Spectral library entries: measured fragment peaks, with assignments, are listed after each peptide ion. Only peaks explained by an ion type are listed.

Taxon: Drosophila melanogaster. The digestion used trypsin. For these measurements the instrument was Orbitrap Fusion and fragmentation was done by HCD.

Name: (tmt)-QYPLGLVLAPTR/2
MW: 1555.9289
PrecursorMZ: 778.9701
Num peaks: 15
175.119 35 y1
230.170 100 cleaved tag
330.233 30 a1
356.192 27 y3-NH3
358.228 58 b1
373.219 14 y3
480.319 12 internal PLGLV
493.295 20 a2
521.292 45 b2
788.450 22 b5
901.533 19 b6
1000.598 16 b7
1036.649 85 y10
1113.686 11 b8
1199.714 31 y11
How sure: high, 99%